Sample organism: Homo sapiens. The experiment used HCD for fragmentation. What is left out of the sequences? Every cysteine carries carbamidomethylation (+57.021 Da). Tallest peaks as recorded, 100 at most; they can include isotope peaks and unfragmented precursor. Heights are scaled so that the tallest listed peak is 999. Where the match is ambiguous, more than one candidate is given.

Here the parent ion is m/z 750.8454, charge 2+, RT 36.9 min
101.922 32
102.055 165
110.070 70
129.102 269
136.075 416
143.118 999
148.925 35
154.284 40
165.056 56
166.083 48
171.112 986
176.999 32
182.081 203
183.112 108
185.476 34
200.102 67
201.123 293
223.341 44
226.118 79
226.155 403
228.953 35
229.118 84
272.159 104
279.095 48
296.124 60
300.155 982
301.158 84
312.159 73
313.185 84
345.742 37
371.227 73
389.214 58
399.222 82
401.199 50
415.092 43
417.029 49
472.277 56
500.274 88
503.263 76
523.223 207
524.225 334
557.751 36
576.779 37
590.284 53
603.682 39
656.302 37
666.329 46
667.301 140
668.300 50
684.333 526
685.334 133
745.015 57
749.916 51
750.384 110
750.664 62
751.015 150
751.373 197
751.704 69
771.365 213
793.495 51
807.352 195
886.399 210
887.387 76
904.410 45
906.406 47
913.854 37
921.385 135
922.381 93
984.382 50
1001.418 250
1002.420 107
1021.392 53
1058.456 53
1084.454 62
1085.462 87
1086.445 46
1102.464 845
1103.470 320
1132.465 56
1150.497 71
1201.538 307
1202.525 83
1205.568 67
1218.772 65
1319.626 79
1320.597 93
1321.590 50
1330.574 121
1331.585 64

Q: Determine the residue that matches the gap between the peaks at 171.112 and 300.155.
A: Here the gap is 129.043, a match for glutamate (E) with its residue mass of 129.043.

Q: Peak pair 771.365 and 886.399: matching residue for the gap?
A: The step is 115.034; aspartate (D) has residue mass 115.027 and matches it.

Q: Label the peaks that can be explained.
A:
| m/z | ion |
|---|---|
| 182.081 | y(1) |
| 296.124 | y(2) |
| 684.333 | y(5) |
| 771.365 | y(6) |
| 886.399 | y(7) |
| 1001.418 | y(8) |
| 1102.464 | y(9) |
| 1201.538 | y(10) |
| 1330.574 | y(11) |
| 171.112 | b(2) |
| 300.155 | b(3) |
| 399.222 | b(4) |
| 500.274 | b(5) |
| 1205.568 | b(11) |
| 279.095 | y(2)-NH3 |
| 667.301 | y(5)-NH3 |
| 984.382 | y(8)-NH3 |
| 1084.454 | y(9)-H2O |
| 143.118 | a(2) |
| 272.159 | a(3) |
| 371.227 | a(4) |
| 472.277 | a(5) |
| 183.112 | internal VT-H2O |
| 201.123 | internal VT |
| 226.155 | internal PK |
| 229.118 | internal EV |
| 313.185 | internal SPK |
| 389.214 | internal PKY |
| 503.263 | internal PKYN |
| 102.055 | imm. E |
| 136.075 | imm. Y |
| 301.158 | b(3) 13C |
| 668.300 | y(5)-NH3 13C |
| 685.334 | y(5) 13C |
| 1002.420 | y(8) 13C |
| 1103.470 | y(9) 13C |
| 1331.585 | y(11) 13C |

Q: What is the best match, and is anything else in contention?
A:
#1 GLEVTDDSPKYNY (0.99)

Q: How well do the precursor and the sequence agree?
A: Calc. m/z 750.8463, error -1.2 ppm.

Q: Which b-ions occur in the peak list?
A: b2, b3, b4, b5 and b11.

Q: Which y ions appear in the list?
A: y1, y2, y5, y6, y7, y8, y9, y10 and y11.